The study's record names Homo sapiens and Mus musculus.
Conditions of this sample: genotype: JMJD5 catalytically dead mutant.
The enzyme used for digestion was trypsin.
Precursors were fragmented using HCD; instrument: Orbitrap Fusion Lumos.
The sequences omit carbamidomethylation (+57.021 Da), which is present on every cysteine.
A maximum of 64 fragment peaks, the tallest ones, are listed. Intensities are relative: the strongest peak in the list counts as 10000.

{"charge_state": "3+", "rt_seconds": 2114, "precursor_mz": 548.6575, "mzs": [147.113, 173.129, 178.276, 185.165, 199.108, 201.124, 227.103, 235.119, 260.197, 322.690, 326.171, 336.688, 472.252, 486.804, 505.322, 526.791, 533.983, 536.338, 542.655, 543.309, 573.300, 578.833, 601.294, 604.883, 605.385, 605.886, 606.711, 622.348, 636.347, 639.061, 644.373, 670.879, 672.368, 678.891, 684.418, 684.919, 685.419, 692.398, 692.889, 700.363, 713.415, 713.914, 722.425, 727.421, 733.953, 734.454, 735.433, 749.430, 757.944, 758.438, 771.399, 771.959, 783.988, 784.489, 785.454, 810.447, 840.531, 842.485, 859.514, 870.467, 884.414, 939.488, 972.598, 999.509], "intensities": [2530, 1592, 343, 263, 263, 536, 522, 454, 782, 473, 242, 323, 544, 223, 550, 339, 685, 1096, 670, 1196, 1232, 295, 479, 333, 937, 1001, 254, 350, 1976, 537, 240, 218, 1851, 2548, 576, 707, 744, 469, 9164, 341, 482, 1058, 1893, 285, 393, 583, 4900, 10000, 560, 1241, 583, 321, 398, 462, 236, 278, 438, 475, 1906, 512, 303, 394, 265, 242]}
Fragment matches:
147.113 y1
173.129 a2
201.124 b2
260.197 y2
336.688 b6^2+
472.252 int. VTRD
486.804 y8^2+
536.338 y9^2+
542.655 parent-H2O^3+
543.309 b10^2+
573.300 b5
636.347 b11^2+
644.373 a6
672.368 b6
692.889 b12^2+
713.415 y12-H2O^2+
713.914 y12-NH3^2+
722.425 y12^2+
749.430 b13^2+
771.959 y13^2+
784.489 y6-H2O
785.454 b7
859.514 y7
972.598 y8
Sequence: TVTRDVIGSRWLIK
Estimated confidence: confident
Modified residues: none; Theoretical neutral mass: 1642.9519 Da; Matched intensity: 61%; Protein match: Small ribosomal subunit protein uS9m (MRPS9, P82933); Protein positions: 189-202; Measured neutral mass: 1642.951 Da; Order not fixed by the main ion series: T3-D5, G8-R10